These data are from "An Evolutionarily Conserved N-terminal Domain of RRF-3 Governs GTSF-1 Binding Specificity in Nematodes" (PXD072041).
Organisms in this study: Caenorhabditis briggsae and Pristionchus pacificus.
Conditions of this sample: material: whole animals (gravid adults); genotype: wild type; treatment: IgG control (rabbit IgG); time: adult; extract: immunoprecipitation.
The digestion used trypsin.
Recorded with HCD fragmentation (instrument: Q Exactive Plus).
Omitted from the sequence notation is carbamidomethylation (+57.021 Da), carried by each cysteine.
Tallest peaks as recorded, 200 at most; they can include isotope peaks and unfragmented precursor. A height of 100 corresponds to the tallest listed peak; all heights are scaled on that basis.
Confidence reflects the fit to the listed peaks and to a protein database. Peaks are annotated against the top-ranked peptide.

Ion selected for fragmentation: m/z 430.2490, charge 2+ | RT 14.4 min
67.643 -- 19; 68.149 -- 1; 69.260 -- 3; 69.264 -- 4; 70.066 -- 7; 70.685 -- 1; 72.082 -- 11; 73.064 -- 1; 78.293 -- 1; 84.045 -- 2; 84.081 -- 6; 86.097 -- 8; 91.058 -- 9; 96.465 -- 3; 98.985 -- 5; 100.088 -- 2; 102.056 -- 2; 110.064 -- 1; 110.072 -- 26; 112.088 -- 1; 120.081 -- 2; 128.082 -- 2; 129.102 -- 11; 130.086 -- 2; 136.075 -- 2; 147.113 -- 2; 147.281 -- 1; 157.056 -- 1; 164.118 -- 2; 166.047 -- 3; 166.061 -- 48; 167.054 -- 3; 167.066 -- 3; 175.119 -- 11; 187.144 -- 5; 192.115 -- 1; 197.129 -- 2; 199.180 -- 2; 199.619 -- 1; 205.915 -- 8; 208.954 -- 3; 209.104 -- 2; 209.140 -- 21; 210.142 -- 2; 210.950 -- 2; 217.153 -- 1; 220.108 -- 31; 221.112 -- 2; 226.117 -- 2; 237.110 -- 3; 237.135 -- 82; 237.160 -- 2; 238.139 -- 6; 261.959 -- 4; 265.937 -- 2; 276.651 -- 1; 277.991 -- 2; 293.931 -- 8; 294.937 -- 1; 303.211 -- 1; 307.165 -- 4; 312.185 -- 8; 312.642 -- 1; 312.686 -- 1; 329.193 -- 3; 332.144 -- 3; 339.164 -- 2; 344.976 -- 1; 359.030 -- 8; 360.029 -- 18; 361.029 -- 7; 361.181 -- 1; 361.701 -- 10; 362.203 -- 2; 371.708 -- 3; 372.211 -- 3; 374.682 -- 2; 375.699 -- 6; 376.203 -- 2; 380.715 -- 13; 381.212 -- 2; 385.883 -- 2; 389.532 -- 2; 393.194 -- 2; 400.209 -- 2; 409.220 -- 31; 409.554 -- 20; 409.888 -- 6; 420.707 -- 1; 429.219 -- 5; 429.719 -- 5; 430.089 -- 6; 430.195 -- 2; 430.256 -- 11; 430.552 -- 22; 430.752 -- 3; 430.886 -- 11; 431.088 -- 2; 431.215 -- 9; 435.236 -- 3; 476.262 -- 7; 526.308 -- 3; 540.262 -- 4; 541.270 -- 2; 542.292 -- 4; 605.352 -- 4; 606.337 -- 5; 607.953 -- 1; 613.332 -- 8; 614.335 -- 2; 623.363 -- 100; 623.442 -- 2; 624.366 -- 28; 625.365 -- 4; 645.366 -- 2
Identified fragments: y1 +R (175.12) | y4 +TLH (526.31) | y5 +P (623.36) | y5^2 (312.19) | y6^2 +H (380.72) | b2 +VH (237.14) | b4 +PT (435.24) | y5-H2O (605.35) | y5-NH3 (606.34) | y6-H2O^2 (371.71) | a2 (209.14) | imm(P) (70.07) | imm(V) (72.08) | imm(L/I) (86.10) | imm(H) (110.07) | imm(R-NH3) (112.09) | a2 isotope (210.14) | b2 isotope (238.14) | y5^2 isotope (312.69) | y6-H2O^2 isotope (372.21) | y5 isotope (624.37) | y5 2nd isotope (625.37)
Plausible peptides:
- VHPTLHR, 95%
Modifications: none
Chemical formula: C38H62N14O9
Error: +1.2 ppm
Explained intensity: 42%
Organism: Pristionchus pacificus
Order taken from the database: L5-H6